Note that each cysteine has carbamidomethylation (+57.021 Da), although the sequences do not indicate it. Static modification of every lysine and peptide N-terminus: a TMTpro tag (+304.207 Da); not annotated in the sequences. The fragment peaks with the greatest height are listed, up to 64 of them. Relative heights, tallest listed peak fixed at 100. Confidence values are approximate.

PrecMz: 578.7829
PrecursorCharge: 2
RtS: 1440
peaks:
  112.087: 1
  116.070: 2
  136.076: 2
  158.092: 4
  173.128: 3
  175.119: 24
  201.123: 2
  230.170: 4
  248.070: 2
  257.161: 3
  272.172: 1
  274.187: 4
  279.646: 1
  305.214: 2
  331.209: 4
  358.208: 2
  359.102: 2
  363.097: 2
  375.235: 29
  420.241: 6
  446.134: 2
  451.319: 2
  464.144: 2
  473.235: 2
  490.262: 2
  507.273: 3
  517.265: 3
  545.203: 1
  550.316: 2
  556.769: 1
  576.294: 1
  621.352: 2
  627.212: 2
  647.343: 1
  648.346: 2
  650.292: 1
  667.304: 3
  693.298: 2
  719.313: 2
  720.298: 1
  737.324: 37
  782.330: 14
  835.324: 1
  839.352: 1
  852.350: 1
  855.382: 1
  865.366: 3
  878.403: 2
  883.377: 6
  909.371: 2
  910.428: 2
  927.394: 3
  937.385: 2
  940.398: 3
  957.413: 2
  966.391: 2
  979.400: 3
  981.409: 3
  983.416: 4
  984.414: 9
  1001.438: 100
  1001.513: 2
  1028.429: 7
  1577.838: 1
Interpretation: DSCDTVR
Confidence: 99%
Alternative assignments: none close
Molecular formula: C39[13C]7H78N12[15N]2O18S
Calculated monoisotopic mass: 1155.5515 Da
Error: -0.2 ppm
Matched intensity: 47%
Bond coverage: 6 of 6
Protein match: Hsp70-binding protein 1 (Hspbp1, Q99P31)
Residues: 197-203
Observed mass: 1155.551 Da
Order not fixed by the main ion series: none
Ion assignments:
175.119 → y1+
274.187 → y2+
375.235 → y3+
490.262 → y4+
650.292 → y5+
737.324 → y6+
420.241 → b1+
507.273 → b2+
667.304 → b3+
782.330 → b4+
883.377 → b5+
158.092 → y1-NH3+
257.161 → y2-NH3+
358.208 → y3-NH3+
473.235 → y4-NH3+
719.313 → y6-H2O+
720.298 → y6-NH3+
865.366 → b5-H2O+
855.382 → a5+
173.128 → int TV-CO
201.123 → int TV
248.070 → int SC
363.097 → int SCD
464.144 → int SCDT
112.087 → imm(R-NH3)
305.214 → whole tag

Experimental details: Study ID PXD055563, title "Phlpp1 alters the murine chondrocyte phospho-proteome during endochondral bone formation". Organism: Mus musculus. The sample: material: chondrocytes; extract: total protein (unenriched); fraction: 07. The proteins had been digested by trypsin. Source instrument: Orbitrap Fusion Lumos.